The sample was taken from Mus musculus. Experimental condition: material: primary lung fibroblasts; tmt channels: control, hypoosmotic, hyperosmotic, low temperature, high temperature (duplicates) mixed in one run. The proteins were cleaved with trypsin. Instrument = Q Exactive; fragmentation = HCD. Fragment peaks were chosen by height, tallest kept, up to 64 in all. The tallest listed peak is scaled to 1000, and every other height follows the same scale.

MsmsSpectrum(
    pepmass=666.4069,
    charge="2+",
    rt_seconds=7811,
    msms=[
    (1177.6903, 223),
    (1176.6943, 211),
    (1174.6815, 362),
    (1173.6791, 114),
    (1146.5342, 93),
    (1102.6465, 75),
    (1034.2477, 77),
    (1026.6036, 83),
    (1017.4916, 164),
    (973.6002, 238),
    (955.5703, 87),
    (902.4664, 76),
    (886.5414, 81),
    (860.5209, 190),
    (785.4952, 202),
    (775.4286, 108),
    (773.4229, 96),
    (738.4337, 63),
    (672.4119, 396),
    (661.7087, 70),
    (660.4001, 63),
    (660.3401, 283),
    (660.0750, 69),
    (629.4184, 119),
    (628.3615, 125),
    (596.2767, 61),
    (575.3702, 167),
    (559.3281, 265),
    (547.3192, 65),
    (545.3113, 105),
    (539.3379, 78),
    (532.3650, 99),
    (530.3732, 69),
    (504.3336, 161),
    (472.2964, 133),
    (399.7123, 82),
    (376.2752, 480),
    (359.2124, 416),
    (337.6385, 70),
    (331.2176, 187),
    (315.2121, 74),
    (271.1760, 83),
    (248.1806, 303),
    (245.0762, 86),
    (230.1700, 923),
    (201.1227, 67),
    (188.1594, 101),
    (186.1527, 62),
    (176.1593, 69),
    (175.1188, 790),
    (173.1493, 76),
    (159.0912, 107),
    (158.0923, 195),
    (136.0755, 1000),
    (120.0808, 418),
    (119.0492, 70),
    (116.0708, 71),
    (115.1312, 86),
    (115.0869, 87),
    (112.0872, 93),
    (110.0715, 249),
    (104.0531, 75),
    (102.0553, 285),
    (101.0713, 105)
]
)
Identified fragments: E immonium 102.0553 | R-NH3 immonium 112.0872 | y1-NH3+ 158.0923 | y1+ 175.1188 | tag ion 230.1700 | y2-NH3+ 271.1760 | a1+ 331.2176 | b1+ 359.2124 | b2+ 472.2964 | y5+ 547.3192 | b3+ 559.3281 | y6+ 660.4001 | b4+ 672.4119 | b5+ 785.4952 | y8+ 860.5209 | b6+ 886.5414 | b7-H2O+ 955.5703 | y9+ 973.6002 | b8-H2O+ 1026.6036
Proposed sequence: [+229.1629]-EISIITSALR
How sure: very high
PTMs: a TMT 6/10/11-plex tag on the N-terminus
Precursor mass error: -2.3 ppm
Bond coverage: 7 of 9
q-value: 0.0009
Source protein: Integrator complex subunit 10 (Ints10, Q8K2A7)
Residues: 79-88
Precursor neutral mass: 1330.799 Da
Order taken from the database: S7-L9